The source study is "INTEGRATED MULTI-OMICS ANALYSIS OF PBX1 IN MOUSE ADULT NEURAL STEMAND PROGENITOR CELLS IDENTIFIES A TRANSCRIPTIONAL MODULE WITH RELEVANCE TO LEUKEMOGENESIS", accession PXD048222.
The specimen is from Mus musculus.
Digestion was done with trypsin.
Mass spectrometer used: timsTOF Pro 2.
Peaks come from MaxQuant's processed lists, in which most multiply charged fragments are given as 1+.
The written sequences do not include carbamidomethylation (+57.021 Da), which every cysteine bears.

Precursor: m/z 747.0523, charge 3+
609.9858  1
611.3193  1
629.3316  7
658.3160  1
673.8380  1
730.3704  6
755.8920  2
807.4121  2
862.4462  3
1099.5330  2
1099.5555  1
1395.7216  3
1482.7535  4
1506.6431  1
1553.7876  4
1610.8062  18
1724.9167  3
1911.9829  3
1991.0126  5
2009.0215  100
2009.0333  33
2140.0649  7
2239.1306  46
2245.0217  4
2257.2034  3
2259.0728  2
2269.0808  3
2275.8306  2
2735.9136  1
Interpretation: VMPSTLGASPAKPNSAPSGPSSAK - good
Elemental formula: C95H159N27O33S
Explained intensity: 53%
Bond coverage: 10 of 23
Source protein: Centrosomal protein of 85 kDa (Cep85, Q8BMK0)
Position in protein: 93-116
Taxon: Mus musculus
Specificity: one end was not made by the enzyme
Order taken from the database: S4-T5, P10-K12, P13-A16, P17-K24
Annotation:
611.3193: b6-18
629.3316: b6
730.3704: y8
862.4462: y19^2
1099.5330: y12
1395.7216: y15
1482.7535: y16
1553.7876: y17
1610.8062: y18
1911.9829: y21
1991.0126: y22-18
2009.0333: y22
2140.0649: y23
2239.1306: p